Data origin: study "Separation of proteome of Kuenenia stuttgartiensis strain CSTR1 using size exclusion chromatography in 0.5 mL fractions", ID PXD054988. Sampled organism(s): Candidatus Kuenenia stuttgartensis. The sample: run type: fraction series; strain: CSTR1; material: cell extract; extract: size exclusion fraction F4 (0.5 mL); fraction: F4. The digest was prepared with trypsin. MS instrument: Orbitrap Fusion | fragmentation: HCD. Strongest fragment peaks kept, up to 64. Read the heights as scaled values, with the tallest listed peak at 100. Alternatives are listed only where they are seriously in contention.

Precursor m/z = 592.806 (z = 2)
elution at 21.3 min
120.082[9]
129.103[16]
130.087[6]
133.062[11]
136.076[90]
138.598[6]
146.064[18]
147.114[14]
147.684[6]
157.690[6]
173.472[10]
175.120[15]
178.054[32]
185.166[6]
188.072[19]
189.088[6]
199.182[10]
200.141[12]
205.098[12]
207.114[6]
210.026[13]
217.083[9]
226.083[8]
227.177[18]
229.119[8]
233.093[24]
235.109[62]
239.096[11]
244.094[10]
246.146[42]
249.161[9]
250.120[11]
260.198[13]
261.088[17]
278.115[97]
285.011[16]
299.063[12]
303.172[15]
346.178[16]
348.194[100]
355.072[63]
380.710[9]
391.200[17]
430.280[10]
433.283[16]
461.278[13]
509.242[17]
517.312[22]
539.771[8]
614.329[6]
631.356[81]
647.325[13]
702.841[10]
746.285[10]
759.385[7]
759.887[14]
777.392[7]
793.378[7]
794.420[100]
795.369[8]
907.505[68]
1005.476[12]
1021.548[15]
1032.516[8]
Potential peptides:
#1 YNLYNSAAIR - 99%
Modified residues: none
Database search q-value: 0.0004
Protein: Efflux pump membrane transporter BepE (acrB, Q1Q0X7)
Protein positions: 817-826
Taxon: Kuenenia stuttgartiensis
Observed mass: 1183.597 Da
Stretches of unproven order: A7-I9
Marked peaks: 136.076 is Imm-Y, 175.120 is y(1), 250.120 is a(2), 261.088 is b(2)-NH3, 278.115 is b(2), 391.200 is b(3), 430.280 is y(4), 517.312 is y(5), 614.329 is y(6)-NH3, 631.356 is y(6), 777.392 is y(7)-NH3, 794.420 is y(7), 907.505 is y(8), 1021.548 is y(9)